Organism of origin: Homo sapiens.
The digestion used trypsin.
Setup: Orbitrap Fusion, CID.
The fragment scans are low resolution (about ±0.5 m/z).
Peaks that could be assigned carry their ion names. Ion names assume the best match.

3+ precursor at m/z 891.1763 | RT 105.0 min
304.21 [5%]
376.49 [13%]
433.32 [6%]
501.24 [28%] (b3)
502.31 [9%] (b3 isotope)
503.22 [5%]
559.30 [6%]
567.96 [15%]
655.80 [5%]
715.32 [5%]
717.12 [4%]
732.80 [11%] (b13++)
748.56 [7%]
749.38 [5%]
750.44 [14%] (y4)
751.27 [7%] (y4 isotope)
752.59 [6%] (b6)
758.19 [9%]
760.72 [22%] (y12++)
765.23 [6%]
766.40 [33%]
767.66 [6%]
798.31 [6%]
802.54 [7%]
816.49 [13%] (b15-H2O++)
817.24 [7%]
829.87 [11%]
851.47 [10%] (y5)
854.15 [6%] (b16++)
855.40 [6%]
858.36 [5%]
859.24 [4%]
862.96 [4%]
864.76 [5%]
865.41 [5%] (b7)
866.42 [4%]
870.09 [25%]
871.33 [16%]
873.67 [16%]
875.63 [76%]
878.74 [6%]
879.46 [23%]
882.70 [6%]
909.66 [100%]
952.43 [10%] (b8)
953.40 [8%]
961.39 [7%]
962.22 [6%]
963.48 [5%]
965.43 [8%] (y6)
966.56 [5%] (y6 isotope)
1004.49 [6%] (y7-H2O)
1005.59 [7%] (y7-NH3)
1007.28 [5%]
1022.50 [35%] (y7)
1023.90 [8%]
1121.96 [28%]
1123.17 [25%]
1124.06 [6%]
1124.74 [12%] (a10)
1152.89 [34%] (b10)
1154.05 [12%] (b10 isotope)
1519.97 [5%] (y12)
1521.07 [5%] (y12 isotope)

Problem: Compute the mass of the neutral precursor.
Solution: 2670.507 Da [(m/z − 1.00728) × 3].

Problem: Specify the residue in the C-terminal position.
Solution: It is lysine (K).

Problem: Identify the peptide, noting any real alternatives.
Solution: [TMT6plex]-TAVPPGLSSLPLTSVGNTGM[Oxidation]K[Acetyl]K[TMT6plex]
Est. probability: 99%

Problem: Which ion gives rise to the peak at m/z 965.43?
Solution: The identity of the m/z 965.43 peak is y6: the last 6 residues (NTGMKK), charge 1+.

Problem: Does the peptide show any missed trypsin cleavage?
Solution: Zero.